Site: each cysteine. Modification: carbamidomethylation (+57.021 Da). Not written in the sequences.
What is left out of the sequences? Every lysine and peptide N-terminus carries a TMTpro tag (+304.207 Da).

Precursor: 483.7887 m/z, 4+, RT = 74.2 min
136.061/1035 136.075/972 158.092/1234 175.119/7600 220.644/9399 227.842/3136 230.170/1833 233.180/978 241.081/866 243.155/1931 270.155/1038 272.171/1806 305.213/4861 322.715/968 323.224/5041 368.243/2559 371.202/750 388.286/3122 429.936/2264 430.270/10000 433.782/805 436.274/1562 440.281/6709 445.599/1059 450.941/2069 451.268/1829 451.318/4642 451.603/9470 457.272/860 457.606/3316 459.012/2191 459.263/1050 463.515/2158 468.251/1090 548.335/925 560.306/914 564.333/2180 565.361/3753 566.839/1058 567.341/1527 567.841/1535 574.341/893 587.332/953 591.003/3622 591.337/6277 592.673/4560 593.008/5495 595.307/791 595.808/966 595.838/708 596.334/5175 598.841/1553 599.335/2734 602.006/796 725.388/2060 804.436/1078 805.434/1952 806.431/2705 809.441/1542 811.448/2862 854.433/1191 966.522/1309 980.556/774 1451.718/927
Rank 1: KESEDQKR (very likely, 90%)
Modified residues: only the fixed ones | Formula: C64[13C]21H145N17[15N]6O26 | Matched intensity: 12% | Protein match: MICOS complex subunit MIC19 (CHCHD3, Q9NX63) | Species: Homo sapiens | Observed mass: 1931.126 Da | Order not fixed by the main ion series: K1-E2, S3-D5, Q6-K7
Explained peaks: y1-17 = 158.092 | y1 = 175.119 | intact tag = 305.213 | y3^2+ = 368.243 | b2^2+ = 433.782 | b5^2+ = 599.335

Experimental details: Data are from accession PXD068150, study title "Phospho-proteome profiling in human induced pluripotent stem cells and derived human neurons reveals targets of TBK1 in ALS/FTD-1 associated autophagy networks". Origin (species): Homo sapiens. The sample: method: TMTpro 18-plex, Orbitrap HCD MS2. The proteins underwent trypsin digestion. For these spectra the fragmentation method was HCD.